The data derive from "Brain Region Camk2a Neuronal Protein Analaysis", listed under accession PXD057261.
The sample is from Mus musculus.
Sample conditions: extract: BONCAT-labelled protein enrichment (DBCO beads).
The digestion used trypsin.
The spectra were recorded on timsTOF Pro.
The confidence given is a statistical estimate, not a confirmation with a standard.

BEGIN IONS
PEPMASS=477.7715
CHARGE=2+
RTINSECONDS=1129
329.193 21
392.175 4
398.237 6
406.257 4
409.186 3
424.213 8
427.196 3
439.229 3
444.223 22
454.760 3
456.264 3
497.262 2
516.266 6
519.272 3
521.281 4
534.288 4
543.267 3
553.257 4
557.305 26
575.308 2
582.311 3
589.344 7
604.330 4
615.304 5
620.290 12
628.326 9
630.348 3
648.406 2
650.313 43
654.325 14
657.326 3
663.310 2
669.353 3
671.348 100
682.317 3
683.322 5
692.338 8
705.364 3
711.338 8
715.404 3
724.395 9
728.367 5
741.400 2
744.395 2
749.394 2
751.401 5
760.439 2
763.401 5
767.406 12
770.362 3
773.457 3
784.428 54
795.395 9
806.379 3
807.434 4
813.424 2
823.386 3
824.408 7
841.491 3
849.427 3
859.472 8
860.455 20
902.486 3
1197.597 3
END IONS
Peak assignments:
329.193	y3 +GPR
444.223	y4 +D
557.305	y5 +L
671.348	y6 +N
784.428	y7 +L
398.237	b4
427.196	y4-NH3
654.325	y6-NH3
767.406	y7-NH3
763.401	b8-NH3
Match: GLLNLDGPR
Conf.: 99%
PTMs: none
Formula: C41H71N13O13
Theoretical neutral mass: 953.5294 Da
Precursor error: -1.0 ppm
Intensity explained: 48%
Bond coverage: 5 of 8
Protein match: Cytochrome P450 4X1 (Cyp4x1, Q6A152)
Residues the ladder does not order: G1-L2, G7-R9